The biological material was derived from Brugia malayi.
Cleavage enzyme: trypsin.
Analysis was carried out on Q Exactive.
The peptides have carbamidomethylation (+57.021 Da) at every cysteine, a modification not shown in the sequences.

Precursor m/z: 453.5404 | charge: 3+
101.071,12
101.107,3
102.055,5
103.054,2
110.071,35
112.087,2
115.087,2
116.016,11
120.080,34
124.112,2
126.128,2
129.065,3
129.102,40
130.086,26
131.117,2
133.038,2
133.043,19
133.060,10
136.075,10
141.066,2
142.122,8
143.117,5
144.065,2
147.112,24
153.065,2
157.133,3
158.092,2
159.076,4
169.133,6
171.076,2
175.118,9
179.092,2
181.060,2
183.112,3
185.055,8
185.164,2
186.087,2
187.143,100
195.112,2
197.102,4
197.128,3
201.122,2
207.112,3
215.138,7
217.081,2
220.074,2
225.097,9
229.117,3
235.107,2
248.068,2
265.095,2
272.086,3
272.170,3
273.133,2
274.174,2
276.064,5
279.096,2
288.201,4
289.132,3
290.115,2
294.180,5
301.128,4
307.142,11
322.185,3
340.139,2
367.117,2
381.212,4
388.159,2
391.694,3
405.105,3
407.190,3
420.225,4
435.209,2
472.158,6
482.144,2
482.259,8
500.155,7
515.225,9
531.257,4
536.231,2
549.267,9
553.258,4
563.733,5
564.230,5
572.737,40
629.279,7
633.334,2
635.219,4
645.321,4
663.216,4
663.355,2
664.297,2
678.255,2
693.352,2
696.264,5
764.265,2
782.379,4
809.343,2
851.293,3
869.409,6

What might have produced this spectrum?
1. TIDCSHYTSFK	0.99

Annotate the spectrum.
101.107,K immonium
110.071,H immonium
120.080,F immonium
129.102,y1-H2O
130.086,y1-NH3
133.043,C(cam) immonium
136.075,Y immonium
147.112,y1
187.143,a2
197.102,SH-CO internal
197.128,b2-H2O
201.122,ID-CO internal
207.112,SF-CO internal
215.138,b2
220.074,CS-CO internal
225.097,SH internal
229.117,ID internal
235.107,SF internal
248.068,CS internal
273.133,HY-CO internal
276.064,DC internal
294.180,y2
301.128,HY internal
381.212,y3
388.159,SHY internal
391.694,y6^2+
435.209,y7^2+
482.259,y4
500.155,DCSH internal
515.225,y8^2+
563.733,y9-H2O^2+
564.230,y9-NH3^2+
572.737,y9^2+
629.279,y10^2+
645.321,y5
782.379,y6
869.409,y7
Looks chimeric with: KYDECIELCK (3+), giving y2 307.142, b3 407.190, y3 420.225, b4 536.231, y4 549.267, b5 696.264, b6 809.343